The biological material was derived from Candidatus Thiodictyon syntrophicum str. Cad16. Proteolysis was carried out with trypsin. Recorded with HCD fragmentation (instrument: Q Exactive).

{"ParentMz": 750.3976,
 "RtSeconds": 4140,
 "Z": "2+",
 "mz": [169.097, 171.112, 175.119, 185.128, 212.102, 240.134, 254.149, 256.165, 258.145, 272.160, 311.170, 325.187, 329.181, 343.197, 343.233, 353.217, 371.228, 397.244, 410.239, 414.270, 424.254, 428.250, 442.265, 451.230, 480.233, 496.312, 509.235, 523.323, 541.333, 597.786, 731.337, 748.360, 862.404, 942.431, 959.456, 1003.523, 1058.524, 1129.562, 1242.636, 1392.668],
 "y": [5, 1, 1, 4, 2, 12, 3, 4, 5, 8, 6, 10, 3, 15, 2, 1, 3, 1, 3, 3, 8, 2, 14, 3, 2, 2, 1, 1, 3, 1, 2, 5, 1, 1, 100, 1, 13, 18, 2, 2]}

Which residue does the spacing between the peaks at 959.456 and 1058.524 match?
They sit 99.068 apart, and that matches valine (V) (residue mass 99.068).

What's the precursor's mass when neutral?
First m/z − 1.00728, then × 2: 1498.781 Da.

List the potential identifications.
VSALAVPNPAEFER
Probability correct: 0.99

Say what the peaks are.
b2-H2O	169.10
internal AV	171.11
y1	175.12
internal AL	185.13
internal PN	212.10
b3-H2O	240.13
internal SAL-H2O	254.15
internal ALA	256.17
b3	258.15
internal SAL	272.16
internal VPN	311.17
internal SALA	343.20
a4	343.23
b4-H2O	353.22
b4	371.23
a5	414.27
b5-H2O	424.25
b5	442.27
y3	451.23
y8^2	480.23
internal PNPAE	509.24
b6-H2O	523.32
b6	541.33
y6-NH3	731.34
y6	748.36
y7	862.40
y8-NH3	942.43
y8	959.46
y9	1058.52
y10	1129.56
y11	1242.64